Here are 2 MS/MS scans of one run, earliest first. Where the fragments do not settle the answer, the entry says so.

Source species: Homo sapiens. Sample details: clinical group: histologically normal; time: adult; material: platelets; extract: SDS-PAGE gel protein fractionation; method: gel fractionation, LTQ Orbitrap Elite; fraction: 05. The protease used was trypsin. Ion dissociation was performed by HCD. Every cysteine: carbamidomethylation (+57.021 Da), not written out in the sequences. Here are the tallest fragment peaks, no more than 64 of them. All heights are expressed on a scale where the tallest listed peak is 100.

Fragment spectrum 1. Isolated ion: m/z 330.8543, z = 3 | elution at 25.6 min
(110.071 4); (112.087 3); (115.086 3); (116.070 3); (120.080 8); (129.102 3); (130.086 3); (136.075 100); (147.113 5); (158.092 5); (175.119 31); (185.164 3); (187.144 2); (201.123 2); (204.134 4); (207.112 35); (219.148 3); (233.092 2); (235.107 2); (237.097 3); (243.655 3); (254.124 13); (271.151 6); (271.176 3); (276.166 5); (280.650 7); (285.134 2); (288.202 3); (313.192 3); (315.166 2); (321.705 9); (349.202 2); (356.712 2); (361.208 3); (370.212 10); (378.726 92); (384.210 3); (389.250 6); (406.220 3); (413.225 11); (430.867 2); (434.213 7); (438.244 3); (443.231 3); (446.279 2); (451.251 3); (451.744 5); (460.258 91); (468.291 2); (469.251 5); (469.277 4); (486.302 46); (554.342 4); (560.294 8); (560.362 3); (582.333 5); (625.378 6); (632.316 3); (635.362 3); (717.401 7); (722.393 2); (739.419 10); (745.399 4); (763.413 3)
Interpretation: AYNRPTLR
Estimated confidence: firm
Other contenders: none
Modifications: none
Chemical formula: C43H71N15O12
Share of listed intensity explained: 76%
Cleavages seen: 7 of 7
Source protein: Coagulation factor V (F5, P12259)
Precursor neutral mass: 989.541 Da
Ion assignments:
112.087,imm(R-NH3)
136.075,imm(Y)
158.092,y1-NH3
175.119,y1
207.112,a2
235.107,b2
243.655,y4++
271.151,internal NR
271.176,y2-NH3
288.202,y2
313.192,y5-NH3++
321.705,y5++
370.212,y6-NH3++
378.726,y6++
389.250,y3
434.213,internal YNR
451.251,y7-H2O++
451.744,y7-NH3++
460.258,y7++
468.291,y4-H2O
469.251,internal NRPT
469.277,y4-NH3
486.302,y4
625.378,y5-NH3
739.419,y6-NH3

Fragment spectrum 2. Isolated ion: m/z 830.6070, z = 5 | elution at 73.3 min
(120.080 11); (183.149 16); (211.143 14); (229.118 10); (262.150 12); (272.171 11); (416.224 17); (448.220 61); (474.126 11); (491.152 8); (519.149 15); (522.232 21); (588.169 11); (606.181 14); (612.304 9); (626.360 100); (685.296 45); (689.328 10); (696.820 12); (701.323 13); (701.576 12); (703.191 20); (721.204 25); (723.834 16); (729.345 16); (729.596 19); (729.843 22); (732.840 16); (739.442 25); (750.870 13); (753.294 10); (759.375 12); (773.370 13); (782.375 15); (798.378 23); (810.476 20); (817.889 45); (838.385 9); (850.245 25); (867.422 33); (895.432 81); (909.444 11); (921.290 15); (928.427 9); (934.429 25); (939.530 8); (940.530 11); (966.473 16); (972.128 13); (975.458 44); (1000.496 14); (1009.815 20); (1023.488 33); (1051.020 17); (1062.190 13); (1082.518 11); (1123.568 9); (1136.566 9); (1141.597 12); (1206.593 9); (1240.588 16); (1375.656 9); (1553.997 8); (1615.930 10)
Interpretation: LRGEQMASYFGHSVAVTDVNGDGRHDLLVGAPLYMESR at M+1
Estimated confidence: tentative
Other contenders: LRGEQMASYFGHSVAVTDVN[+0.9840]GDGRHDLLVGAPLYMESR - tentative
Either deamidation, or the instrument picked a heavier isotope.
Source protein: Integrin alpha-IIb (ITGA2B, P08514)
Precursor neutral mass: 4147.999 Da (M+1 peak)
Ion assignments for the leading candidate:
120.080,imm(F)
183.149,internal PL-CO
211.143,internal PL
229.118,internal DL
262.150,y2
448.220,y7++
522.232,y4
612.304,b17+++
685.296,y5
689.328,b12++
723.834,b13-H2O++
732.840,b13++
773.370,b14-H2O++
782.375,b14++
798.378,y6
817.889,b15++
867.422,b16++
895.432,y7
909.444,b17-NH3++
966.473,y8
975.458,b18++
1023.488,y9
1240.588,b11